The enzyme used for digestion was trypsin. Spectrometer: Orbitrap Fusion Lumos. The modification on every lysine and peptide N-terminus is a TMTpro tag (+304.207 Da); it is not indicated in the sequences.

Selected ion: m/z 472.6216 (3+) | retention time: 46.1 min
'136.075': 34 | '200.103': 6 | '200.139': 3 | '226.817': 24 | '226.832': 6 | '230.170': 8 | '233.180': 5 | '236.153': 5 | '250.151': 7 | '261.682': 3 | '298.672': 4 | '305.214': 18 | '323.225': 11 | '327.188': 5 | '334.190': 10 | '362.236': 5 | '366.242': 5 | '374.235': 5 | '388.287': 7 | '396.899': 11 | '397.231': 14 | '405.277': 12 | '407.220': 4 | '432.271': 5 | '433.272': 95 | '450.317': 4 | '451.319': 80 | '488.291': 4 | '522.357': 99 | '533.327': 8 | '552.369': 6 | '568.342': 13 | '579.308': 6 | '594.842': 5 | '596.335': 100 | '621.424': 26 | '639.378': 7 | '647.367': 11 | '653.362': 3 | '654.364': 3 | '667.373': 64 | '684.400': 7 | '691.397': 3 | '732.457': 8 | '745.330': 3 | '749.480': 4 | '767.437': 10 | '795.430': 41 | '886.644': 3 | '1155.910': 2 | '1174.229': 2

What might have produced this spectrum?
QYAQVAK (0.99)

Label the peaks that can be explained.
596.335 (b_2); 522.357 (y_2); 433.272 (b_1); 451.319 (y_1); 667.373 (b_3); 795.430 (b_4); 136.075 (imm. Y); 621.424 (y_3); 305.214 (tag ion); 568.342 (a_2); 405.277 (a_1); 767.437 (a_4); 732.457 (y_4-17); 639.378 (a_3); 579.308 (b_2-17); 200.103 (int(AQ)); 749.480 (y_4); 261.682 (y_2(2+))

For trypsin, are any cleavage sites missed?
It has none.

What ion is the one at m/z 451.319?
That peak, m/z 451.319, is y_1: the last residue (K), charge 1+.

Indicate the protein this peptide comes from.
Biopterin-dependent aromatic amino acid hydroxylase family profile domain-containing protein (Bd3537, Q6MHK4), residues 143 to 149.

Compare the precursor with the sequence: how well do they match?
Calc. m/z 472.6216, error 0.0 ppm.